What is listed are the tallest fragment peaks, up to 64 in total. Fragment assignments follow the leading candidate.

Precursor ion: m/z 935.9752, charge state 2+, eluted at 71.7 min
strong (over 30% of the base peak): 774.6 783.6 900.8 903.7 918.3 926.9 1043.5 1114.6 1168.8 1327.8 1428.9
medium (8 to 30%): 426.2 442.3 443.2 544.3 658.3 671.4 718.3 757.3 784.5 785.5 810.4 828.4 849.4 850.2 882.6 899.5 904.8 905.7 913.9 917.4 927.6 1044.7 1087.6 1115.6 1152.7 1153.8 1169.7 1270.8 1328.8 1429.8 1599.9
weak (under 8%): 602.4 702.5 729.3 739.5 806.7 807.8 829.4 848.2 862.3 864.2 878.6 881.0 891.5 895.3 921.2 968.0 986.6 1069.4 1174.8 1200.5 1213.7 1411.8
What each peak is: 442.3 y4, 671.4 y6 +TQ, 784.5 y7 +I, 899.5 y8 +D, 986.6 y9 +S, 1043.5 y10 +G, 1114.6 y11 +A, 1213.7 y12 +V, 1270.8 y13 +G, 1327.8 y14 +G, 1428.9 y15 +T, 783.6 y16++ +H, 443.2 b3 +(+57.02)-TFH, 544.3 b4 +T, 658.3 b6 +GG, 757.3 b7 +V, 828.4 b8 +A, 1087.6 b11 +GSD, 1200.5 b12 +I, 1599.9 b16, 882.6 y8-NH3, 774.6 y16-H2O++, 426.2 b3-NH3, 739.5 b7-H2O, 810.4 b8-H2O, 1069.4 b11-H2O, 729.3 a7, 926.9 parent-H2O++, 785.5 y7 isotope, 829.4 b8 isotope, 1115.6 y11 isotope, 1328.8 y14 isotope, 1429.8 y15 isotope
Peptide candidates: {"(+57.02)-TFHTGGVAGSDITQGLPR": "70%", "something else": "30%"}

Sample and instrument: Organism of origin: Staphylococcus aureus subsp. aureus str. Newman. Sample conditions: strain: Newman; material: cells; medium: chemically defined medium without methionine; treatment: methionine addition after methionine deprivation; dose: 10 mM methionine; time: 60 min after methionine addition; method: Orbitrap Elite, label-free. Proteolysis: trypsin. Ions fragmented via CID. Fragment masses are of low resolution, good to about 0.5 m/z.